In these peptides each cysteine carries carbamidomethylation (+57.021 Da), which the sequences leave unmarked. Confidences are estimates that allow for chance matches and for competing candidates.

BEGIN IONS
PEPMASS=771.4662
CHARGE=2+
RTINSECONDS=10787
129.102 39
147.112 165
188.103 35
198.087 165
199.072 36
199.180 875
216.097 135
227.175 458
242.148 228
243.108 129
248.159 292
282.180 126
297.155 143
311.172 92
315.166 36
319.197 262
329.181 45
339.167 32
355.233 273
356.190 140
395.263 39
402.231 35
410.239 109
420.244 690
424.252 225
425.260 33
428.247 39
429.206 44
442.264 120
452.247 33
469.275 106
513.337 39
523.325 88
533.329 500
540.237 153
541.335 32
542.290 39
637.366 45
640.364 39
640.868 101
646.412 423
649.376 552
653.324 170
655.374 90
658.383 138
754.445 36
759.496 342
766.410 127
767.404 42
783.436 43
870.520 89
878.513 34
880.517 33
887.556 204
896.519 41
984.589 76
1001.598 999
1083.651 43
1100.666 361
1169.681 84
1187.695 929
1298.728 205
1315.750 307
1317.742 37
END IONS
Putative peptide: LLQSVNQLLLTATK, probability 99%
Mods: none
Elemental formula: C69H124N18O21
Theoretical neutral mass: 1540.9188 Da
Share of listed intensity explained: 90%
Bonds covered: 12 of 13
Protein: Structural maintenance of chromosomes flexible hinge domain-containing protein 1 (SMCHD1, A6NHR9)
Residues: 99-112
Protein's organism: Homo sapiens
Precursor neutral mass: 1540.918 Da
Peak annotations: y1 147.112, y2 248.159, y3 319.197, y4 420.244, y5 533.329, y6 646.412, y7 759.496, y8 887.556, y9 1001.598, y10 1100.666, y11 1187.695, y12 1315.750, y12++ 658.383, b2 227.175, b3 355.233, b4 442.264, b5 541.335, b6 655.374, b7 783.436, b8 896.519, y1-H2O 129.102, y4-H2O 402.231, y8-NH3 870.520, y11-H2O 1169.681, y12-NH3 1298.728, y12-H2O++ 649.376, b4-H2O 424.252, b5-H2O 523.325, b6-H2O 637.366, b7-NH3 766.410, b8-H2O 878.513, a2 199.180, a5 513.337, int. QS-CO 188.103, int. QS-H2O 198.087, int. QS 216.097, int. LQ 242.148, int. NQ 243.108, int. QSV-H2O 297.155, int. LQS-H2O 311.172, int. QSV 315.166, int. LQS 329.181, int. NQL 356.190, int. LQSV 428.247, int. QSVN 429.206, int. NQLL 469.275

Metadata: The sample derives from Homo sapiens. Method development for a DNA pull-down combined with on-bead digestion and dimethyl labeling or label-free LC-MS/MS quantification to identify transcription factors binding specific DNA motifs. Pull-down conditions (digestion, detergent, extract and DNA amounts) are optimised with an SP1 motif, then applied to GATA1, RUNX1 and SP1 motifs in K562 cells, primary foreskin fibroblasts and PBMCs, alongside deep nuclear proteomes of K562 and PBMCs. The fragmentation method was HCD.